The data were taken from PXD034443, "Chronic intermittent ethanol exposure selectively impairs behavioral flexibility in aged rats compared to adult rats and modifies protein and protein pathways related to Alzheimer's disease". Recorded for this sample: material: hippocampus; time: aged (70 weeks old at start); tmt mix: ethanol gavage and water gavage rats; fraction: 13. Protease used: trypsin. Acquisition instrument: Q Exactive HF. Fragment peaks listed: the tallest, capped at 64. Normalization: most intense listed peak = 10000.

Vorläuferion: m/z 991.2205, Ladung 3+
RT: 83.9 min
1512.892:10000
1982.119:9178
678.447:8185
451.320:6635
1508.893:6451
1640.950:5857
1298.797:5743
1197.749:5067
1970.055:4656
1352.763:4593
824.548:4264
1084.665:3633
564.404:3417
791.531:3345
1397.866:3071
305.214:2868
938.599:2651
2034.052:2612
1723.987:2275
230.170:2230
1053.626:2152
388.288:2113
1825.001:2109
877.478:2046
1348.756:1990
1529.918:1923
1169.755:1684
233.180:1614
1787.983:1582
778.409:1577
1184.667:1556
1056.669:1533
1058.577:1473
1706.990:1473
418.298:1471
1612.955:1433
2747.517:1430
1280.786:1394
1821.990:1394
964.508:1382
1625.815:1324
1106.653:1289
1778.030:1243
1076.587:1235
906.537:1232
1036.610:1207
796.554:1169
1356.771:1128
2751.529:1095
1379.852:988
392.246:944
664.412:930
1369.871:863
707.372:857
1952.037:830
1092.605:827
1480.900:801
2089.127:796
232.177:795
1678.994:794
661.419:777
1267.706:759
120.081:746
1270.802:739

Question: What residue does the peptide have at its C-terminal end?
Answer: Lysine (K)

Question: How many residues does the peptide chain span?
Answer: Length: 17 residues.

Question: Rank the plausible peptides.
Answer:
1. (+304.21)-SK(+304.21)PYLTVDQM(+15.99)MDFINLK(+304.21) - 98%

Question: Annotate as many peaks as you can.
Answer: 451.320 [y1], 564.404 [y2], 678.447 [y3], 791.531 [y4], 938.599 [y5], 1053.626 [y6], 1184.667 [y7], 392.246 [b1], 824.548 [b2], 1084.665 [b4], 1197.749 [b5], 1298.797 [b6], 1397.866 [b7], 1512.892 [b8], 1640.950 [b9], 1787.983 [b10], 2034.052 [b12], 661.419 [y3-NH3], 1267.706 [y8-CH4SO], 1280.786 [b6-H2O], 1379.852 [b7-H2O], 1723.987 [b10-CH4SO], 1970.055 [b12-CH4SO], 796.554 [a2], 1056.669 [a4], 1169.755 [a5], 1270.802 [a6], 1369.871 [a7], 1612.955 [a9], 120.081 [Imm-F], 305.214 [whole tag]

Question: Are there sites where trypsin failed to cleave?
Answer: There are none.

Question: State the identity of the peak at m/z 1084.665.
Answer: Peak m/z 1084.665 -> b4: the first 4 residues (SKPY), charge 1+.

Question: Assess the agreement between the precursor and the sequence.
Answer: The calculated value is m/z 991.2200, and the resulting error is +0.6 ppm.

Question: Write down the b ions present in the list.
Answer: b1, b2, b4, b5, b6, b7, b8, b9, b10 and b12.